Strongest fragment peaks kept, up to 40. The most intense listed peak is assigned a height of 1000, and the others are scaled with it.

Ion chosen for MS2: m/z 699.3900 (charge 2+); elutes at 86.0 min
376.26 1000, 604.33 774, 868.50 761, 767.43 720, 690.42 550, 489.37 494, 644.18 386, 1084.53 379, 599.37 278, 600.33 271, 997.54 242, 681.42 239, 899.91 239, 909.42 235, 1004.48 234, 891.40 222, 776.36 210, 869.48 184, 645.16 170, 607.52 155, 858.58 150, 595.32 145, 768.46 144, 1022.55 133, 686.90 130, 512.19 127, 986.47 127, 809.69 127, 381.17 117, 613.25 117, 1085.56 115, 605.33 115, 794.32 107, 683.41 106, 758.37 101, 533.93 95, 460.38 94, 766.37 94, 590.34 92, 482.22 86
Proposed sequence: LSISETYDLK[TMT6plex]
Reliability: 0.99
Formula: C60[13C]4H105N12[15N]O21; Calculated monoisotopic mass: 1396.7653 Da; Explained intensity: 72%; Precursor neutral mass: 1396.765 Da
Explained peaks: 376.26 y1 | 489.37 y2 | 512.19 b5-H2O | 599.37 y8^2 | 604.33 y3 | 605.33 y3+i | 613.25 b6-H2O | 690.42 prec-H2O^2 | 766.37 a7 | 767.43 y4 | 768.46 y4+i | 776.36 b7-H2O | 794.32 b7 | 868.50 y5 | 869.48 y5+i | 891.40 b8-H2O | 909.42 b8 | 997.54 y6 | 1004.48 b9-H2O | 1022.55 b9 | 1084.53 y7 | 1085.56 y7+i

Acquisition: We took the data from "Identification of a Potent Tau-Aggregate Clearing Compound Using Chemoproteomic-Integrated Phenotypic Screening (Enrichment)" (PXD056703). The material is from Homo sapiens. The sample: strain: SH-SY5Y; material: cell lysate; extract: streptavidin enrichment of probe-labelled proteins. Proteins were proteolysed with trypsin. Data were collected with CID fragmentation on Orbitrap Fusion Lumos. MS2 resolution: low (0.5 m/z tolerance).